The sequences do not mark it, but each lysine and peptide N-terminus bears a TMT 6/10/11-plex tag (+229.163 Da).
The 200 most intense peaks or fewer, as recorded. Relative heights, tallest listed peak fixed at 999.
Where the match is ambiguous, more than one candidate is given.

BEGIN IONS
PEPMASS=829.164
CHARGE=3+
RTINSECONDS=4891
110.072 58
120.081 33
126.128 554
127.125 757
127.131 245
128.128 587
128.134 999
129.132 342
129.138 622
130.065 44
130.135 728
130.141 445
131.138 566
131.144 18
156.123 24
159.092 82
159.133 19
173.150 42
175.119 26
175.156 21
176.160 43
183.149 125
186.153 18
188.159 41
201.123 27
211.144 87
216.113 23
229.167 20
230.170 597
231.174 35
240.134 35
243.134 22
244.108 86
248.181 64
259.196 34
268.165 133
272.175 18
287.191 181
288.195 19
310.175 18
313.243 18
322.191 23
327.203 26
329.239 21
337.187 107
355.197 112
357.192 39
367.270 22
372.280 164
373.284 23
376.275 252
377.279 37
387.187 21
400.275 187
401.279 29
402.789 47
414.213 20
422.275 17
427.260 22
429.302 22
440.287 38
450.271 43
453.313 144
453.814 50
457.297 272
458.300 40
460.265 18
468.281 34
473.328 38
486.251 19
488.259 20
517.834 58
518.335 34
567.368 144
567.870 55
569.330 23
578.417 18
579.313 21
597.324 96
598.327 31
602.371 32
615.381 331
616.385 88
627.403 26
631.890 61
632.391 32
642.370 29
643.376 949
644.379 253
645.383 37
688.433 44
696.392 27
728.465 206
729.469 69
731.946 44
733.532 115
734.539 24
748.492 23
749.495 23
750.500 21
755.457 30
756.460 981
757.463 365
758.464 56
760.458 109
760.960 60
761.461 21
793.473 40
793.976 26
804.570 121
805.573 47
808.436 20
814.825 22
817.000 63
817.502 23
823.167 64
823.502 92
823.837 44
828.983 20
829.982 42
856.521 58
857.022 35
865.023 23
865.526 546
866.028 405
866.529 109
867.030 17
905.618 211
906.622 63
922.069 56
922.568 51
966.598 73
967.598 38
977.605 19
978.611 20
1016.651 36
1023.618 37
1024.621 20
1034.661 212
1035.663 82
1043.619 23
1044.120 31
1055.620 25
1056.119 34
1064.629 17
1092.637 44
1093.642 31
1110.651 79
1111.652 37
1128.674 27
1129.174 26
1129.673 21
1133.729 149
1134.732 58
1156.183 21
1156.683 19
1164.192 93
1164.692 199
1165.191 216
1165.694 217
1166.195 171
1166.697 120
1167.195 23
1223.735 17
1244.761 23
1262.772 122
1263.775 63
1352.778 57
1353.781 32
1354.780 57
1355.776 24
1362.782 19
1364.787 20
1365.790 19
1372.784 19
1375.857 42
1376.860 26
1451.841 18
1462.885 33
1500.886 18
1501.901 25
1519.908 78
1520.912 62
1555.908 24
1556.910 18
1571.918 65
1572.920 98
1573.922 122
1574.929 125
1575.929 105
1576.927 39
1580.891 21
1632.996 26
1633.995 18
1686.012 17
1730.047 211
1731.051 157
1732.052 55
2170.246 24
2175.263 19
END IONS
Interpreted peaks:
y1 +K: 376.275
y2 +K: 733.532
y2++: 367.270
y3 +A: 804.570
y3++: 402.789
y4 +T: 905.618
y4++: 453.313
y5 +E: 1034.661
y5++: 517.834
y6 +V: 1133.729
y6++: 567.368
y7 +E: 1262.772
y7++: 631.890
y8 +L: 1375.857
y8++: 688.433
y9 +S: 1462.885
y9++: 731.946
y10 +G: 1519.908
y10++: 760.458
y11 +L: 1632.996
y11++: 817.000
y12 +P: 1730.047
y12++: 865.526
y13++ +I: 922.069
y15++ +GW: 1043.619
b1 +G: 287.191
b2 +I: 400.275
b3 +G: 457.297
b4 +W: 643.376
b5 +I: 756.460
b7 +PL: 966.598
b8 +G: 1023.618
b9 +S: 1110.651
b10 +L: 1223.735
b11 +E: 1352.778
b12 +V: 1451.841
b13 +E: 1580.891
b16++ +TAK: 1055.620
y5-H2O: 1016.651
y7-H2O: 1244.761
y10-H2O: 1501.901
y12-H2O++: 856.521
b9-H2O: 1092.637
a1: 259.196
a2: 372.280
a3: 429.302
a4: 615.381
a5: 728.465
prec-H2O+++: 823.167
internal-IP-CO: 183.149
internal-SL: 201.123
internal-IP: 211.144
internal-GW-CO: 216.113
internal-LE: 243.134
internal-GW: 244.108
internal-PLG: 268.165
internal-PLGS: 355.197
internal-IGW: 357.192
internal-GSLE: 387.187
internal-PLGSL: 468.281
internal-PLGSLE: 597.324
immonium W: 159.092
whole tag: 230.170
reporter ion: 126.128
reporter ion: 127.125
reporter ion: 127.131
reporter ion: 128.128
reporter ion: 128.134
reporter ion: 129.132
reporter ion: 129.138
reporter ion: 130.135
reporter ion: 130.141
reporter ion: 131.138
reporter ion: 131.144
whole tag isotope: 231.174
b1 isotope: 288.195
a2 isotope: 373.284
y1 isotope: 377.279
b2 isotope: 401.279
y4++ isotope: 453.814
b3 isotope: 458.300
y5++ isotope: 518.335
y6++ isotope: 567.870
internal-PLGSLE isotope: 598.327
a4 isotope: 616.385
y7++ isotope: 632.391
b4 isotope: 644.379
b4 2nd isotope: 645.383
a5 isotope: 729.469
y2 isotope: 734.539
b5 isotope: 757.463
b5 2nd isotope: 758.464
y10++ isotope: 760.960
y10++ 2nd isotope: 761.461
y3 isotope: 805.573
y11++ isotope: 817.502
prec-H2O+++ isotope: 823.502
prec-H2O+++ 2nd isotope: 823.837
y12-H2O++ isotope: 857.022
y12++ isotope: 866.028
y12++ 2nd isotope: 866.529
y12++ 3rd isotope: 867.030
y4 isotope: 906.622
y13++ isotope: 922.568
b7 isotope: 967.598
b8 isotope: 1024.621
y5 isotope: 1035.663
y15++ isotope: 1044.120
b16++ isotope: 1056.119
b9-H2O isotope: 1093.642
b9 isotope: 1111.652
y6 isotope: 1134.732
y7 isotope: 1263.775
b11 isotope: 1353.781
y8 isotope: 1376.860
y10 isotope: 1520.912
y11 isotope: 1633.995
y12 isotope: 1731.051
y12 2nd isotope: 1732.052
Best match: GIGWIPLGSLEVETAKK (almost certain, 99%)
Cleavages seen: 16 of 16; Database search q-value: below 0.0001; Species: Equus caballus; Neutral mass: 2484.470 Da; Residues the ladder does not order: none

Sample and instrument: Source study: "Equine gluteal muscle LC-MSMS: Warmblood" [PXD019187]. Taxon: Equus caballus. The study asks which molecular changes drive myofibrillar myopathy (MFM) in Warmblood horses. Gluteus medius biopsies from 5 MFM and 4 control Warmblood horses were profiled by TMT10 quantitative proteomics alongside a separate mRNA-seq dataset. Sample details: strain: Warmblood; material: gluteus medius muscle; mixed groups: myofibrillar myopathy and control horses in one TMT10 set; extract: RIPA buffer protein extract, tryptic peptides. Digest: trypsin. Note that the instrument was Q Exactive HF.